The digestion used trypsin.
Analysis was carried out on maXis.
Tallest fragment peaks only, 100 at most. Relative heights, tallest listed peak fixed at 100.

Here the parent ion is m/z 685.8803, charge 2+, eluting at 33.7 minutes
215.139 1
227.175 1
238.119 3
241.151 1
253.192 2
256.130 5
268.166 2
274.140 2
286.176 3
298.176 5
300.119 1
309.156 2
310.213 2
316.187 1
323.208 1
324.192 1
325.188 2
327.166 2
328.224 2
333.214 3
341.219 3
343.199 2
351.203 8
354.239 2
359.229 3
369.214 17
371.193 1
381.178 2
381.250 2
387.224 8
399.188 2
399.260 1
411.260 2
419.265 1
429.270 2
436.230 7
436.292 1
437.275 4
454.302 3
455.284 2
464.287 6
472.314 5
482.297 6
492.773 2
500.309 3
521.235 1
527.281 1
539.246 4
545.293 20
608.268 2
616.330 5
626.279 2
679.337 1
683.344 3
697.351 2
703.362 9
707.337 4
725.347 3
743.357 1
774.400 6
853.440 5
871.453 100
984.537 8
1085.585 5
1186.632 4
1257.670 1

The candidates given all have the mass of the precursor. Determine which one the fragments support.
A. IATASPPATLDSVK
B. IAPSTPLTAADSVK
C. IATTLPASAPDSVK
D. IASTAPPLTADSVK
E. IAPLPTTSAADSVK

C; IATTLPASAPDSVK. Matched ions (b and y): 5 for A, 5 for B, 15 for C, 3 for D and 4 for E.

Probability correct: 0.99
Peak assignments: 871.453 y9 | 545.293 y5 | 369.214 b4-18 | 703.362 y7 | 387.224 b4 | 984.537 y10 | 436.230 y9^2 | 774.400 y8 | 482.297 b5-18 | 256.130 int(PAS) | 1085.585 y11 | 853.440 y9-18 | 616.330 y6 | 472.314 a5 | 539.246 int(PASAPD) | 1186.632 y12 | 238.119 int(PAS-18) | 500.309 b5 | 359.229 a4 | 333.214 y3 | 286.176 b3 | 268.166 b3-18 | 327.166 int(PASA) | 399.188 int(PDSV) | 274.140 int(ATT) | 492.773 y10^2 | 527.281 y5-18 | 316.187 y3-17 | 300.119 int(PDS) | 215.139 int(TL) | 1257.670 y13